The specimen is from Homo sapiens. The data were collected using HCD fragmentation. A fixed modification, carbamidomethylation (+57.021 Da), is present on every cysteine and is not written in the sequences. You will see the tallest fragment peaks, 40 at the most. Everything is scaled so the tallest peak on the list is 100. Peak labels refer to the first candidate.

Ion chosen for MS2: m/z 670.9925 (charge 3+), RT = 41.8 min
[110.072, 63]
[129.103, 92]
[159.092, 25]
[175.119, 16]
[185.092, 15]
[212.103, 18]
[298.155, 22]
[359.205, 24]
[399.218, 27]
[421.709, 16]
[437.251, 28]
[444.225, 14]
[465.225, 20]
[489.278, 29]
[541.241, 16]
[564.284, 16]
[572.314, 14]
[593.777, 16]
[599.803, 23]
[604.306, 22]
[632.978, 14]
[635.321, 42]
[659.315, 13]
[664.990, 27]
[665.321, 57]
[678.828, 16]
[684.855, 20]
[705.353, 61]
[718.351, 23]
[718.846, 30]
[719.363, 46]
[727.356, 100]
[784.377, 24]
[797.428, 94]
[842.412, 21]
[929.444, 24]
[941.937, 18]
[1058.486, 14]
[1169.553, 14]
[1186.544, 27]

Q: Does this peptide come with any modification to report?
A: No, none.

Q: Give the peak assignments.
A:
mz,ion
489.278,y4
604.306,y5
705.353,y6
842.412,y7
421.709,y7 2+
929.444,y8
465.225,y8 2+
1058.486,y9
1186.544,y11
593.777,y11 2+
678.828,y13 2+
727.356,y14 2+
784.377,y15 2+
941.937,y17 2+
444.225,b3
1169.553,b11
718.351,y14-H2O 2+
718.846,y14-NH3 2+
298.155,b2-NH3
541.241,b4-NH3
664.990,p-H2O 3+
665.321,p-NH3 3+
212.103,internal-NP
110.072,imm. H
159.092,imm. W

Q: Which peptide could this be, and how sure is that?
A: KWENPGLGAESHTDSLRN - near certain, 99%
Probable second peptide in the scan: SVLHPPGSGSHAAAVSVQTTPQNVPSR, 4+, precursor 671.10. Ions: y1 175.119, y3 359.205, b4 437.251, y5 572.314, y7 797.428